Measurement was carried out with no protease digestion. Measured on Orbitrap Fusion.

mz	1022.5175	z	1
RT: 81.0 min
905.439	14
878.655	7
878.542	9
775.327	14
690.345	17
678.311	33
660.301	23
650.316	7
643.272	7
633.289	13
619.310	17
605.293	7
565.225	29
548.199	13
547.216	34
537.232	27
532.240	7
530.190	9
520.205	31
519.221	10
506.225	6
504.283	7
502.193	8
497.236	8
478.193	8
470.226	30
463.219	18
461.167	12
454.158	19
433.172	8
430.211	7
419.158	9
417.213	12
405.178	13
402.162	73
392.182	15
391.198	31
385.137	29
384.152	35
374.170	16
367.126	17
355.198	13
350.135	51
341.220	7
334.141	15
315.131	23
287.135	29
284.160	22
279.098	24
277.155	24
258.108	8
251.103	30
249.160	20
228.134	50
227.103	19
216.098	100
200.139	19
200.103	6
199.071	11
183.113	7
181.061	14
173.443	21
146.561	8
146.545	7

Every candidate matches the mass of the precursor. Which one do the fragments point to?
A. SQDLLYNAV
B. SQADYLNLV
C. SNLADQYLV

Answer: B, SQADYLNLV.

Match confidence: confident
Ion assignments: {"216.098": "b2", "402.162": "b4", "350.135": "internal ADY", "384.152": "b4-H2O", "547.216": "b5-H2O", "678.311": "b6", "391.198": "internal YLN", "565.225": "b5", "385.137": "b4-NH3", "287.135": "b3", "537.232": "a5", "315.131": "internal QAD", "660.301": "b6-H2O", "463.219": "internal ADYL", "374.170": "a4", "392.182": "internal DYL", "775.327": "b7-NH3", "905.439": "b8", "548.199": "b5-NH3", "478.193": "internal QADY", "504.283": "internal YLNL", "650.316": "a6", "341.220": "internal LNL", "506.225": "internal DYLN"}